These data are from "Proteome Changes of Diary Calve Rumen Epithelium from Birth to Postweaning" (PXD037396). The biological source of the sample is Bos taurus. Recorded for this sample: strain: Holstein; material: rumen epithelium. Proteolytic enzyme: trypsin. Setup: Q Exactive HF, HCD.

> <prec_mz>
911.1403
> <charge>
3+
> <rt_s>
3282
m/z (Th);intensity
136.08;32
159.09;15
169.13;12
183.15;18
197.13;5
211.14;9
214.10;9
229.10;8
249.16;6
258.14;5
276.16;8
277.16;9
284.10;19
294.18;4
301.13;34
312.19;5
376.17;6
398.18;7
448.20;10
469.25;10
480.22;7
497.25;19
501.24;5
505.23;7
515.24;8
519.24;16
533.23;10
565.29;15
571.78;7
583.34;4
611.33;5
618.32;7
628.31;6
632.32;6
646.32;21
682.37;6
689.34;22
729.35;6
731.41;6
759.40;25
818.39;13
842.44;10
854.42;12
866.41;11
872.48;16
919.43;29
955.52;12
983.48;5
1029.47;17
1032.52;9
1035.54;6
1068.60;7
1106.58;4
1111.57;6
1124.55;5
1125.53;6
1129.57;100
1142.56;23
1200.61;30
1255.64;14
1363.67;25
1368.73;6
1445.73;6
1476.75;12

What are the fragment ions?
136.08 [Y immonium], 159.09 [W immonium], 169.13 [int(PV-CO)], 183.15 [int(PL-CO)], 197.13 [int(PV)], 211.14 [int(PL)], 249.16 [int(YL-CO)], 258.14 [y2-H2O], 276.16 [y2], 277.16 [int(YL)], 284.10 [b2-NH3], 294.18 [int(PVP)], 301.13 [b2], 312.19 [int(PLT)], 398.18 [b3], 448.20 [y4], 469.25 [a4], 480.22 [b4-NH3], 497.25 [b4], 519.24 [y5], 533.23 [int(PGASGY)], 565.29 [y11^2], 611.33 [int(PLTEGL)], 632.32 [y6], 689.34 [y7], 818.39 [y8], 866.41 [b9], 919.43 [y9], 1029.47 [b10], 1032.52 [y10], 1111.57 [y11-H2O], 1124.55 [b11-H2O], 1125.53 [b11-NH3], 1129.57 [y11], 1142.56 [b11], 1200.61 [y12], 1255.64 [b12], 1363.67 [y13], 1368.73 [b13], 1476.75 [y14]

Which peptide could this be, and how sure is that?
WNPVPGASGYLILYAPLTEGLAGDEK
Conf.: very strong, 99%
Runners-up: none close

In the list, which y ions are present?
y2, y4, y5, y6, y7, y8, y9, y10, y11, y12, y13 and y14.

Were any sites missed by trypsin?
It has none.

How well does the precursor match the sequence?
Calc. m/z 911.1374, error +3.1 ppm.